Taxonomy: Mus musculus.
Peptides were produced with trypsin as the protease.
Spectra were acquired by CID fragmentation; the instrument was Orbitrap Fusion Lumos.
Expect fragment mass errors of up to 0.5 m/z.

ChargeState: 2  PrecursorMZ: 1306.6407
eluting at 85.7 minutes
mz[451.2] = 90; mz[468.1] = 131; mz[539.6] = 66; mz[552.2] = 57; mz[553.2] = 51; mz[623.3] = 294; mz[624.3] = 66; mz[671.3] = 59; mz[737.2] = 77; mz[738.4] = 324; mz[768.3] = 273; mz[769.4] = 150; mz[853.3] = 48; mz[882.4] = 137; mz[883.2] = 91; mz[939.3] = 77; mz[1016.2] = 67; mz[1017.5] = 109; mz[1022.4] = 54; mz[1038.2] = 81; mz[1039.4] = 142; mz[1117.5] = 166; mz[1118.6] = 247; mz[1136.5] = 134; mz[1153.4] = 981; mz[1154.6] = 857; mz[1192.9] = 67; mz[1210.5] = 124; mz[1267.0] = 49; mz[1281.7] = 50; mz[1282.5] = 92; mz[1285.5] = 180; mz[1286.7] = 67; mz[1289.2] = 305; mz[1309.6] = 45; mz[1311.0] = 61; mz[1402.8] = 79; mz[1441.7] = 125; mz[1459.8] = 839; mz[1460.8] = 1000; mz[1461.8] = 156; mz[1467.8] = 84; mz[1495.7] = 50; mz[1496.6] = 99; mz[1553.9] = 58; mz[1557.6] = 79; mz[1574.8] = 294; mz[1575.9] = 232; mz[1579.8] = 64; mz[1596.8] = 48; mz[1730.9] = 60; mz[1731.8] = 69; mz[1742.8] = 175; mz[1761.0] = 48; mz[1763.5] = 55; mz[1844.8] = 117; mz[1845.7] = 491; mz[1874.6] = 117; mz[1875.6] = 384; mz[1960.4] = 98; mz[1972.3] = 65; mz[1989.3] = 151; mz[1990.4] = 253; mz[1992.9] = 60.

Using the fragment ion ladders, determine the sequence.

Precursor: m/z 1306.6407; charge: 2+; neutral mass: 2611.267 Da.

y ladder, starting at 19.018 for water plus a proton, read from the C-terminus:
y1 451.2: +432.2 = K(+304.21)
y2 552.2: +101.0 = T
y3 623.3: +71.1 = A
y4 738.4: +115.1 = D
y5 853.3: +114.9 = D
y7 1117.5: +264.2 = a mass that would fit T + Y
y9 1402.8: +285.3 = a mass that would fit E + R, or V + W
y10 1459.8: +57.0 = G
y11 1574.8: +115.0 = D
y? 1730.9: +156.1 = a mass that would fit R, or G + V
y? 1844.8: +113.9 = N
MH+ minus the last y ion: 767.5 = residues left unassigned

b ions read from the N-terminal end; the starting point is a proton (1.007):
b1 468.1: +467.1 = Y with the terminal +304.21
b? 768.3: +300.2 = a mass that would fit H + Y, or N + W
b? 882.4: +114.1 = N
b? 939.3: +56.9 = G
b? 1153.4: +214.1 = a mass that would fit D + V, or L/I + T
b? 1210.5: +57.1 = G
b? 1309.6: +99.1 = V
b? 1495.7: +186.1 = W
b? 1596.8: +101.1 = T
b? 1874.6: +277.8 = a mass that would fit D + Y, or F + M, or M + M(+15.99)

Across the two ladders, b 939.3 to the complement of y 1574.8: 99.2 = V
Across the two ladders, b 1596.8 to the complement of y 853.3: 163.2 = Y

What the steps support is (tmtpro)-Y[300.2 Da]NGVDGVWTYDDATK(tmtpro); they leave the rest open.

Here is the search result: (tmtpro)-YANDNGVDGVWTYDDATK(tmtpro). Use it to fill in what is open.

300.2 Da is AND, whose residues add up to 300.107.
The whole peptide comes to 2611.269 Da, against 2611.267 measured.

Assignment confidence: very strong, 99%
Marked peaks:
| m/z | ion |
|---|---|
| 451.2 | y1 |
| 468.1 | b1 |
| 552.2 | y2 |
| 623.3 | y3 |
| 624.3 | y3 13C |
| 738.4 | y4 |
| 768.3 | b4 |
| 769.4 | b4 13C |
| 853.3 | y5 |
| 882.4 | b5 |
| 939.3 | b6 |
| 1117.5 | y7 |
| 1136.5 | b8-NH3 |
| 1153.4 | b8 |
| 1154.6 | b8 13C |
| 1210.5 | b9 |
| 1281.7 | a10 |
| 1285.5 | y8-H2O |
| 1309.6 | b10 |
| 1402.8 | y9 |
| 1441.7 | y10-H2O |
| 1459.8 | y10 |
| 1495.7 | b11 |
| 1557.6 | y11-NH3 |
| 1574.8 | y11 |
| 1575.9 | y11 13C |
| 1579.8 | b12-NH3 |
| 1596.8 | b12 |
| 1730.9 | y13 |
| 1742.8 | b13-NH3 |
| 1844.8 | y14 |
| 1874.6 | b14 |